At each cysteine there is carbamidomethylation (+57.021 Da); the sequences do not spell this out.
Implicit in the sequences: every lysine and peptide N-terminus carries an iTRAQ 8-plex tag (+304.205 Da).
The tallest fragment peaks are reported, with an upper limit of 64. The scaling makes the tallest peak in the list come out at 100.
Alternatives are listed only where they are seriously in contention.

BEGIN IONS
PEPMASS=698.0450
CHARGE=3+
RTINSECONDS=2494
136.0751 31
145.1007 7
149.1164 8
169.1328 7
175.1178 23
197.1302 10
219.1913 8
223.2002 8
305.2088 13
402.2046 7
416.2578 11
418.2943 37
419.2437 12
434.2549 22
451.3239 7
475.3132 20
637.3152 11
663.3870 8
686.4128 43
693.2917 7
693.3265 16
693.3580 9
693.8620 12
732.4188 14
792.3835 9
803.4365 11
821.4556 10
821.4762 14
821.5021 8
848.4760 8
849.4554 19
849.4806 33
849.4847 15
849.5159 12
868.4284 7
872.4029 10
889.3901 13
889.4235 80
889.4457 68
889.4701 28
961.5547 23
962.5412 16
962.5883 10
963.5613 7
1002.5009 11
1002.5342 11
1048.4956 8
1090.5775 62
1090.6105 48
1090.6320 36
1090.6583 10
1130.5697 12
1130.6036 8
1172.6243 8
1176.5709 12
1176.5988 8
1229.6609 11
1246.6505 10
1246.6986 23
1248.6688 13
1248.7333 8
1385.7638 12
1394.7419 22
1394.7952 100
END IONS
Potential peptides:
#1 LGPNYLQIPVNCPFR, 0.99
Modified residues: only the fixed ones
Formula: C89[13C]7H150N25[15N]O24S
Calculated monoisotopic mass: 2091.1242 Da
Bonds covered: 11 of 14
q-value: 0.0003
Protein match: Catalase (CAT, A0ABI7Z787)
Order not shown by the fragments: P3-N4, N11-C12, P13-F14
Peak assignments: y(1) 175.1178, y(3) 419.2437, y(5) 693.3265, y(6) 792.3835, y(7) 889.4457, y(8) 1002.5342, y(9) 1130.5697, b(1) 418.2943, b(2) 475.3132, b(4) 686.4128, b(5) 849.4806, b(7) 1090.6105, y(7)-NH3 872.4029, Y immonium 136.0751

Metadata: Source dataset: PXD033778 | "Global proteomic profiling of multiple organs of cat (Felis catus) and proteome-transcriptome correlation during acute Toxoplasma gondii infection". Species sampled: Felis catus. Digested with trypsin. Note that the instrument was TripleTOF 5600.